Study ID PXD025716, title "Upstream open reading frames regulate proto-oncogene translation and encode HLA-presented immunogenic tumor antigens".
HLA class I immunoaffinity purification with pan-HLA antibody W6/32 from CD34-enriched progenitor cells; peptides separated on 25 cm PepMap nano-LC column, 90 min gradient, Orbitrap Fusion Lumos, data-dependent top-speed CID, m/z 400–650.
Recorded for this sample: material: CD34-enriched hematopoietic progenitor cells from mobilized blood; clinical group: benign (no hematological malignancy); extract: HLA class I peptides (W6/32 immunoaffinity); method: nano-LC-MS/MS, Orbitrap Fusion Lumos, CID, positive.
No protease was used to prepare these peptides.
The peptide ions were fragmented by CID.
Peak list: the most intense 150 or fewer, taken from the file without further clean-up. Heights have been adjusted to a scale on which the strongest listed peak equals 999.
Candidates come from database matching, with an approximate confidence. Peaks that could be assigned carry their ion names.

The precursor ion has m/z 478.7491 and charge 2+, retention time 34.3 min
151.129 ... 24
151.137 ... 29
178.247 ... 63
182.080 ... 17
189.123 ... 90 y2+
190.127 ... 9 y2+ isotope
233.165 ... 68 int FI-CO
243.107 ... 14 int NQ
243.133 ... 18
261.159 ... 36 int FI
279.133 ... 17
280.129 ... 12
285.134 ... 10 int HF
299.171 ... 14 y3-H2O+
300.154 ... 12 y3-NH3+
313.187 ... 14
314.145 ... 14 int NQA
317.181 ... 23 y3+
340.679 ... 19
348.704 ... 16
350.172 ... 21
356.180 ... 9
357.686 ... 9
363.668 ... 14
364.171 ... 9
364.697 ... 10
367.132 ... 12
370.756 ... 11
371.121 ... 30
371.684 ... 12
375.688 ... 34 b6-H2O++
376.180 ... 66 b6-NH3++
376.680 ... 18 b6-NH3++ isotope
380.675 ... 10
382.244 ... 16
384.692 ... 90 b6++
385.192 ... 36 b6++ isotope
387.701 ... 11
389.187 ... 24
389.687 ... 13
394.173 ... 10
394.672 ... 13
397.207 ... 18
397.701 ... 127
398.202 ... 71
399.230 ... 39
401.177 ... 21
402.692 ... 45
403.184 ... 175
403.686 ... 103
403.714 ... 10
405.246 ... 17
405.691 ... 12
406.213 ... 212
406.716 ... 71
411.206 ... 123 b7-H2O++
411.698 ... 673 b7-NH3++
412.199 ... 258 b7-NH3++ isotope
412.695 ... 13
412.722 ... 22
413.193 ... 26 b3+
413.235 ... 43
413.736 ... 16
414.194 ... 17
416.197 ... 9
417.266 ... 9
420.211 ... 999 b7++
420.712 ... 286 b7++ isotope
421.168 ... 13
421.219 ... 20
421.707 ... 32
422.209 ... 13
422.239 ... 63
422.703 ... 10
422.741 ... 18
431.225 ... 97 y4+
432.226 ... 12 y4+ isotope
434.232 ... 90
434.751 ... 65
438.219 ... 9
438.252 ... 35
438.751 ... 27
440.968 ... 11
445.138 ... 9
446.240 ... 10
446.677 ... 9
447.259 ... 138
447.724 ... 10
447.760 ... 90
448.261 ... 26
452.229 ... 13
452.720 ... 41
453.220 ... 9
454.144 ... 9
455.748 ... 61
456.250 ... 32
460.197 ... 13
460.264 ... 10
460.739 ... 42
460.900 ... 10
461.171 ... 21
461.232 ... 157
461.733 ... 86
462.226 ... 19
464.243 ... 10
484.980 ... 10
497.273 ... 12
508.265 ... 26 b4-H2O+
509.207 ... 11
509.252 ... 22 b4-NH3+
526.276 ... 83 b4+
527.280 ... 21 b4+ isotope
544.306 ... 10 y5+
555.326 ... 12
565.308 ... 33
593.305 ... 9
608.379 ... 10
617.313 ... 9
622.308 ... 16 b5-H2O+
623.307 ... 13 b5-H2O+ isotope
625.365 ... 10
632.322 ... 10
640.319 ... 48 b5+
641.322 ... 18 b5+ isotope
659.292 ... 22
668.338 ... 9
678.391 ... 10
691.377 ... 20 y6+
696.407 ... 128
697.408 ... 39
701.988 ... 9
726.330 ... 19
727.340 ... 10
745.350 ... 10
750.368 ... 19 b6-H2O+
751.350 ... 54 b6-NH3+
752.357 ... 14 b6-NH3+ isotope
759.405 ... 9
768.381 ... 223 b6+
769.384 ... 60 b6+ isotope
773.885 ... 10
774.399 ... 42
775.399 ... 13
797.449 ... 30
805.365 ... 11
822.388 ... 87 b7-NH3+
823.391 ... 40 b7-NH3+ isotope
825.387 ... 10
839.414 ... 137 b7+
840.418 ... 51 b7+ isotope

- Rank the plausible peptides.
  QHFINQAV (confidence 99%)

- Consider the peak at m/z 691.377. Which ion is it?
  For m/z 691.377, the assignment is y6+: the last 6 residues (FINQAV), charge 1+.

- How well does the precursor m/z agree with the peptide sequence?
  The deviation from the calculated m/z of 478.7511 is -4.1 ppm.